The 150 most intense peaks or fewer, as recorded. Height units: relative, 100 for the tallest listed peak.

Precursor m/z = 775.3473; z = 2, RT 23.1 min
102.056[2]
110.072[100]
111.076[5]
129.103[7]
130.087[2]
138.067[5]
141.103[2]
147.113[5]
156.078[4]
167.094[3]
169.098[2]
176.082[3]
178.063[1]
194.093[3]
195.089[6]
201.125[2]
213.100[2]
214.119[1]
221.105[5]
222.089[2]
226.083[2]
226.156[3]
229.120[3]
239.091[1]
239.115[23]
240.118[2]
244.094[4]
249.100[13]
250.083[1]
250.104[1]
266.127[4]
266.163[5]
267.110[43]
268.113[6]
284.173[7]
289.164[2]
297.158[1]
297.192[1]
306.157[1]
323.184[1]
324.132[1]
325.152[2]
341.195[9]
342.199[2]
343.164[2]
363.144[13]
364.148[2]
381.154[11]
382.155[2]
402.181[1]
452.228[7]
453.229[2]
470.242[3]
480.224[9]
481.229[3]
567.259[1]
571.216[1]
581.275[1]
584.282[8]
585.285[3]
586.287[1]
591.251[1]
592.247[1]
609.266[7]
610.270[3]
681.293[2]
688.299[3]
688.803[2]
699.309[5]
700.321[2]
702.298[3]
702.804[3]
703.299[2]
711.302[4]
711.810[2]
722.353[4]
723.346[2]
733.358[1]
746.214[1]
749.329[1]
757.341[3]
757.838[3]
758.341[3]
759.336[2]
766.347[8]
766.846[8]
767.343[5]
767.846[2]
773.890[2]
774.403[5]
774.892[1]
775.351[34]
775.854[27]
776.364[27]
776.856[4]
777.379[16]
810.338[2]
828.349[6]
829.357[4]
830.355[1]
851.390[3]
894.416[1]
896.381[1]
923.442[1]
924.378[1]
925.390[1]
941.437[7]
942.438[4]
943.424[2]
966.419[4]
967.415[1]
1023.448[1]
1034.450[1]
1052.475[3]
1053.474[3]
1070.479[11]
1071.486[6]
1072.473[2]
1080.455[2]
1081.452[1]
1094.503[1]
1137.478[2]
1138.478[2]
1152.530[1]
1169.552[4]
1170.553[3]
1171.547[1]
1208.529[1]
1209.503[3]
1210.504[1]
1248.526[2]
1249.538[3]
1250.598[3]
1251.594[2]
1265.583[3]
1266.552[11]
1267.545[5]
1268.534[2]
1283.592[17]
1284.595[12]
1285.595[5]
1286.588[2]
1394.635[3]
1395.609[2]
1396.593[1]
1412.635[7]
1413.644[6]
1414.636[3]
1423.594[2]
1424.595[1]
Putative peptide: HENVELEDNEGHK
Confidence in the match: 90%
Formula: C63H96N20O26
Precursor error: -0.3 ppm
Share of listed intensity explained: 76%
Protein's organism: Candida albicans
Order not fixed by the main ion series: none
Fragment assignments: imm E 102.056, imm H 110.072, imm H iso1 111.076, y1-H2O 129.103, y1-NH3 130.087, y1 147.113, GH-CO internal 167.094, GH internal 195.089, VE-CO internal 201.125, NV internal 214.119, EN-H2O internal 226.083, VE internal 229.120, a2 239.115, a2 iso1 240.118, EN internal 244.094, b2-H2O 249.100, b2-H2O iso1 250.104, y2-H2O 266.163, b2 267.110, b2 iso1 268.113, y2 284.173, y3-H2O 323.184, EGH internal 324.132, ENV-H2O internal 325.152, y3 341.195, y3 iso1 342.199, ENV internal 343.164, b3-H2O 363.144, b3-H2O iso1 364.148, b3 381.154, b3 iso1 382.155, y4-H2O 452.228, y4-H2O iso1 453.229, y4 470.242, b4 480.224, b4 iso1 481.229, y5-NH3 567.259, a5 581.275, y5 584.282, y5 iso1 585.285, y5 iso2 586.287, b5-H2O 591.251, b5 609.266, b5 iso1 610.270, y6-H2O 681.293, y6 699.309, b12^2+ 702.298, b12^2+ iso1 702.804, b12^2+ iso2 703.299, b6 722.353, parent-H2O^2+ 766.347, parent-H2O^2+ iso1 766.846, parent-H2O^2+ iso2 767.343, parent-H2O^2+ iso3 767.846, parent^2+ 775.351, parent^2+ iso1 775.854, y7-H2O 810.338, y7 828.349, y7 iso1 829.357, y7 iso2 830.355, b7 851.390, y8 941.437, y8 iso1 942.438, b8 966.419, b8 iso1 967.415, y9-H2O 1052.475, y9-H2O iso1 1053.474, y9 1070.479, y9 iso1 1071.486, b9 1080.455, b9 iso1 1081.452, y10-NH3 1152.530, y10 1169.552, y10 iso1 1170.553, y10 iso2 1171.547, b10 1209.503, b10 iso1 1210.504, b11-H2O 1248.526, y11-H2O 1265.583, y11 1283.592, y11 iso1 1284.595, y11 iso2 1285.595, y11 iso3 1286.588, y12-H2O 1394.635, y12-NH3 1395.609, y12 1412.635, y12 iso1 1413.644, y12 iso2 1414.636

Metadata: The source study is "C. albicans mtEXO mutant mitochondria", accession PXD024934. Sample species: Candida albicans. The digesting enzyme was trypsin. These are HCD spectra acquired on LTQ Orbitrap Elite.